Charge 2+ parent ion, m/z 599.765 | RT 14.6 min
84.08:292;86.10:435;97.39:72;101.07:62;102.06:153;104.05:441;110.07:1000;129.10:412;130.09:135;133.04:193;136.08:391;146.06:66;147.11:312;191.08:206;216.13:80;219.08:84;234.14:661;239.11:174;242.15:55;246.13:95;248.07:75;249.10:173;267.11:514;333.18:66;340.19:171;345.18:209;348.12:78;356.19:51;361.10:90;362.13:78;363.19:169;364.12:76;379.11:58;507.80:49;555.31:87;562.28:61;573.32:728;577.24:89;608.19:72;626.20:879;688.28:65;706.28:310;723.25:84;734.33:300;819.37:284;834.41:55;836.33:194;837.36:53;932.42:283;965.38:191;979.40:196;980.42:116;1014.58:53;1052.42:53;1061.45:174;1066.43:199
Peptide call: HEDEDPLESK
Confidence in the match: almost certain
Modified residues: none
Explained intensity: 67%
Protein match: Laminin subunit alpha (NEZAVI_LOCUS2891, A0A9P0GY12)
Protein positions: 904-913
Protein's organism: Nezara viridula
Measured neutral mass: 1197.515 Da
Assigned peaks:
ion	m/z
immonium K-NH3	84.08
immonium L/I	86.10
immonium E	102.06
immonium H	110.07
y1-H2O	129.10
y1-NH3	130.09
y1	147.11
y2-H2O	216.13
y2	234.14
a2	239.11
b2-H2O	249.10
b2	267.11
internal-PLE	340.19
y3-H2O	345.18
b6++	362.13
y3	363.19
b3-H2O	364.12
y5-H2O	555.31
y5	573.32
b5-H2O	608.19
b5	626.20
b6	723.25
b7	836.33
y8	932.42
b8	965.38
b9	1052.42
y9	1061.45

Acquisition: Organism: Nezara viridula. The sample: material: salivary glands; sex and stage: mature female; extract: soluble protein extract, trypsin digest. Protease for the digest: trypsin. Instrument used: Q Exactive Plus.